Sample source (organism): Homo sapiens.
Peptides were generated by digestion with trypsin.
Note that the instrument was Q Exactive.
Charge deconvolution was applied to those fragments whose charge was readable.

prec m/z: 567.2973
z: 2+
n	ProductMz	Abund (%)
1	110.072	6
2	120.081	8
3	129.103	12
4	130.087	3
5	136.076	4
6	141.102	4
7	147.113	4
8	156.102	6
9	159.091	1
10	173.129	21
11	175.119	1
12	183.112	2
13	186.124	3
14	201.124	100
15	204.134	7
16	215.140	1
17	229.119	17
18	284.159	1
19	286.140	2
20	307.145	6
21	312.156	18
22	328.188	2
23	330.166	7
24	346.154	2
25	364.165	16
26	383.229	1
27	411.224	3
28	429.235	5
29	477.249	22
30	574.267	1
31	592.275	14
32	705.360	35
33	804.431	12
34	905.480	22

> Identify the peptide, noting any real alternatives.
DITVLDLGCGK
Probability: 99%

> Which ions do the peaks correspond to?
147.11,y_1
204.13,y_2
307.15,y_3
364.17,y_4
477.25,y_5
592.28,y_6
705.36,y_7
804.43,y_8
905.48,y_9
229.12,b_2
330.17,b_3
429.24,b_4
129.10,y_1-18
130.09,y_1-17
186.12,y_2-18
346.15,y_4-18
574.27,y_6-18
312.16,b_3-18
411.22,b_4-18
201.12,a_2
215.14,int. IT
286.14,int. DLG
328.19,int. VLD

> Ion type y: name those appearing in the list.
y1, y2, y3, y4, y5, y6, y7, y8 and y9.

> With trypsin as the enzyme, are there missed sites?
No, none.